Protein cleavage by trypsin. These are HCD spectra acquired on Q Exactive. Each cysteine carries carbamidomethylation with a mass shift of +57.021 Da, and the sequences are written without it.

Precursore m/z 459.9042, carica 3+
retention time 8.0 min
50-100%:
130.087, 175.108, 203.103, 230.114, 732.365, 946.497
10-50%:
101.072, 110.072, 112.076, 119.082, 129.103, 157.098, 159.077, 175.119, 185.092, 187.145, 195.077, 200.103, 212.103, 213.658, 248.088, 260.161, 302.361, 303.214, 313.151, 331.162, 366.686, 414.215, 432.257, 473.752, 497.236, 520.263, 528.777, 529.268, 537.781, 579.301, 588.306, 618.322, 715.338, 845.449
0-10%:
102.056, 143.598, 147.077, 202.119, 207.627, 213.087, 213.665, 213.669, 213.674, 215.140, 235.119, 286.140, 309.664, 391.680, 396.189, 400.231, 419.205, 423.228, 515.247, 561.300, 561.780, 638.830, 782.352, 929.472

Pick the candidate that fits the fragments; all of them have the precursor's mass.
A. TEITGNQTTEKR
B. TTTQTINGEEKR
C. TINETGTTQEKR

Final answer: B, TTTQTINGEEKR. Series b and y, matched ions: 4 for A, 16 for B and 5 for C.

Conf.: near certain, 99%
Fragment annotation: 175.119 -> y1; 303.214 -> y2; 432.257 -> y3; 561.300 -> y4; 618.322 -> y5; 309.664 -> y5++; 732.365 -> y6; 366.686 -> y6++; 845.449 -> y7; 423.228 -> y7++; 946.497 -> y8; 473.752 -> y8++; 537.781 -> y9++; 588.306 -> y10++; 638.830 -> y11++; 203.103 -> b2; 143.598 -> y2-NH3++; 207.627 -> y3-H2O++; 715.338 -> y6-NH3; 929.472 -> y8-NH3; 528.777 -> y9-H2O++; 529.268 -> y9-NH3++; 579.301 -> y10-H2O++; 185.092 -> b2-H2O; 286.140 -> b3-H2O; 515.247 -> b5-H2O; 175.108 -> a2; 187.145 -> internal TI-CO; 202.119 -> internal TQ-CO; 212.103 -> internal TQ-H2O; 215.140 -> internal TI; 230.114 -> internal TQ; 313.151 -> internal TTQ-H2O; 331.162 -> internal TTQ; 101.072 -> imm Q; 102.056 -> imm E